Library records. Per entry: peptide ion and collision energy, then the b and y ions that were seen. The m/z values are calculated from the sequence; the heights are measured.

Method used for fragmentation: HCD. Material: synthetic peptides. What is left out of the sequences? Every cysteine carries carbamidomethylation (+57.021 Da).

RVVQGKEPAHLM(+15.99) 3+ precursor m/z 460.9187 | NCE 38
```text
- 166.053  78 [y1]
- 242.156  4 [b4++]
- 256.177  34 [b2]
- 279.137  50 [y2]
- 292.647  17 [y5++]
- 334.714  3 [b6++]
- 355.245  86 [b3]
- 399.235  72 [b7++]
- 416.196  57 [y3]
- 447.761  8 [b8++]
- 483.304  95 [b4]
- 487.233  19 [y4]
- 540.325  100 [b5]
- 551.809  64 [b10++]
- 563.290  2 [y10++]
- 584.286  71 [y5]
- 608.352  2 [b11++]
- 668.420  33 [b6]
- 713.329  9 [y6]
- 797.463  17 [b7]
- 841.424  2 [y7]
- 898.445  3 [y8]
- 965.553  6 [b9]
```

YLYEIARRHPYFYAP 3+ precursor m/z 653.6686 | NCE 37
```text
- 116.071  100 [y1]
- 187.108  15 [y2]
- 277.155  10 [b2]
- 440.218  2 [b3]
- 569.261  3 [b4]
- 601.825  4 [b9++]
- 650.352  5 [b10++]
- 731.883  15 [b11++]
- 760.394  3 [y12++]
- 805.417  23 [b12++]
- 841.926  16 [y13++]
- 886.949  24 [b13++]
- 898.468  4 [y14++]
- 909.483  13 [b7]
- 922.468  9 [b14++]
- 1065.584  4 [b8]
```

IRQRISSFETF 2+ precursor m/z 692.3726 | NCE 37
```text
- 166.086  88 [y1]
- 267.134  73 [y2]
- 270.192  13 [b2]
- 334.222  5 [b5++]
- 377.738  6 [b6++]
- 421.254  10 [b7++]
- 494.788  15 [b8++]
- 559.309  100 [b9++]
- 609.833  30 [b10++]
- 635.831  10 [y10++]
- 986.494  5 [y8]
- 988.569  4 [b8]
- 1114.553  19 [y9]
```

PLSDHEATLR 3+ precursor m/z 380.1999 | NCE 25
```text
- 175.119  9 [y1]
- 195.129  1 [y3++]
- 211.144  8 [b2]
- 275.635  22 [b5++]
- 288.203  3 [y2]
- 298.176  1 [b3]
- 340.156  18 [b6++]
- 363.698  32 [y6++]
- 375.674  4 [b7++]
- 389.251  17 [y3]
- 413.203  9 [b4]
- 421.212  10 [y7++]
- 460.288  45 [y4]
- 464.728  85 [y8++]
- 521.270  100 [y9++]
- 550.262  10 [b5]
- 589.330  36 [y5]
- 679.305  1 [b6]
- 726.389  5 [y6]
- 841.416  4 [y7]
- 928.448  3 [y8]
```

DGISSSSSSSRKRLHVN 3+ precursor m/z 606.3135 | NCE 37
```text
- 133.061  11 [y1]
- 173.056  7 [b2]
- 286.140  6 [b3]
- 373.172  3 [b4]
- 635.852  7 [y11++]
- 679.368  20 [y12++]
- 722.884  35 [y13++]
- 766.400  100 [y14++]
- 822.942  6 [y15++]
- 851.453  4 [y16++]
```

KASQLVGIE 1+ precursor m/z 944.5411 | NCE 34
```text
- 148.060  5 [y1]
- 200.139  18 [b2]
- 261.145  6 [y2]
- 287.171  15 [b3]
- 318.166  3 [y3]
- 415.230  24 [b4]
- 417.234  9 [y4]
- 528.314  74 [b5]
- 530.318  6 [y5]
- 627.382  100 [b6]
- 658.377  2 [y6]
- 684.404  43 [b7]
- 797.488  61 [b8]
```

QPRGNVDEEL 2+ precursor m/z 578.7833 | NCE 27
```text
- 132.102  54 [y1]
- 226.119  2 [b2]
- 261.145  16 [y2]
- 384.193  5 [b7++]
- 390.187  4 [y3]
- 448.715  19 [b8++]
- 505.214  5 [y4]
- 513.236  45 [b9++]
- 553.284  7 [b5]
- 652.353  26 [b6]
- 767.379  51 [b7]
- 896.422  100 [b8]
- 1025.465  52 [b9]
- 1028.501  3 [y9]
```

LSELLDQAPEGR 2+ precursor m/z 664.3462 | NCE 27
```text
- 175.119  2 [y1]
- 201.123  19 [b2]
- 232.140  14 [y2]
- 329.169  1 [y6++]
- 330.166  67 [b3]
- 361.183  3 [y3]
- 386.683  1 [y7++]
- 443.250  48 [b4]
- 458.236  91 [y4]
- 499.767  5 [y9++]
- 529.273  50 [y5]
- 556.334  11 [b5]
- 564.288  6 [y10++]
- 607.804  3 [y11++]
- 657.331  39 [y6]
- 671.361  6 [b6]
- 772.358  100 [y7]
- 799.420  3 [b7]
- 870.457  7 [b8]
- 885.442  63 [y8]
- 998.527  22 [y9]
- 1096.552  1 [b10]
- 1127.569  9 [y10]
- 1153.573  1 [b11]
- 1214.601  6 [y11]
```

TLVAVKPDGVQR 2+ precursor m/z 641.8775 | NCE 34
```text
- 175.119  10 [y1]
- 215.139  59 [b2]
- 303.178  2 [y2]
- 314.207  35 [b3]
- 336.177  2 [y6++]
- 385.245  27 [b4]
- 400.225  13 [y7++]
- 449.759  2 [y8++]
- 459.267  53 [y4]
- 484.313  3 [b5]
- 485.277  8 [y9++]
- 534.812  17 [y10++]
- 574.294  5 [y5]
- 591.354  3 [y11++]
- 671.347  100 [y6]
- 799.442  46 [y7]
- 824.488  1 [b8]
- 898.510  27 [y8]
- 969.548  45 [y9]
- 1068.616  22 [y10]
```

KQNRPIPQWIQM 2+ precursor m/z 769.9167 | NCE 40
```text
- 150.058  44 [y1]
- 278.117  38 [y2]
- 417.751  19 [b7++]
- 481.780  43 [b8++]
- 527.305  61 [b4]
- 574.820  28 [b9++]
- 624.358  29 [b5]
- 737.442  73 [b6]
- 834.494  28 [b7]
- 962.553  100 [b8]
- 1148.632  35 [b9]
```

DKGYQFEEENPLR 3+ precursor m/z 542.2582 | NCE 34
```text
- 175.119  43 [y1]
- 193.132  28 [y3++]
- 244.129  10 [b2]
- 250.153  4 [y4++]
- 288.203  12 [y2]
- 296.640  9 [b5++]
- 301.151  5 [b3]
- 314.674  1 [y5++]
- 385.256  100 [y3]
- 434.695  2 [b7++]
- 464.214  13 [b4]
- 499.299  54 [y4]
- 592.273  22 [b5]
- 628.341  35 [y5]
- 757.384  45 [y6]
- 886.427  14 [y7]
- 997.426  5 [b8]
- 1033.495  4 [y8]
- 1126.469  1 [b9]
```

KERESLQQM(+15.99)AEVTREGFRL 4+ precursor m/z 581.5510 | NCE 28
```text
- 132.102  84 [y1]
- 372.206  28 [b6++]
- 436.235  68 [b7++]
- 484.914  22 [y12+++]
- 489.280  32 [y8++]
- 500.265  51 [b8++]
- 516.256  24 [b13+++]
- 527.600  21 [y13+++]
- 553.801  64 [y9++]
- 565.294  18 [y14+++]
- 573.782  55 [b9++]
- 589.320  100 [y10++]
- 662.838  87 [y11++]
- 726.867  98 [y12++]
- 732.367  47 [y18+++]
- 743.405  50 [b6]
- 790.896  24 [y13++]
- 871.463  30 [b7]
```

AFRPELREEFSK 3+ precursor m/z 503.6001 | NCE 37
```text
- 147.113  26 [y1]
- 188.111  1 [b3++]
- 219.113  8 [b2]
- 234.145  14 [y2]
- 301.158  1 [b5++]
- 357.700  1 [b6++]
- 375.214  21 [b3]
- 381.213  5 [y3]
- 435.751  10 [b7++]
- 454.745  14 [y7++]
- 472.267  2 [b4]
- 500.272  16 [b8++]
- 510.256  1 [y4]
- 519.267  1 [y8++]
- 564.793  100 [b9++]
- 567.793  10 [y9++]
- 601.309  28 [b5]
- 638.328  22 [b10++]
- 645.844  1 [y10++]
- 681.844  19 [b11++]
- 714.393  4 [b6]
- 719.378  2 [y11++]
- 795.400  1 [y6]
- 908.484  1 [y7]
- 1037.526  1 [y8]
- 1128.580  1 [b9]
- 1134.579  1 [y9]
- 1275.648  1 [b10]
```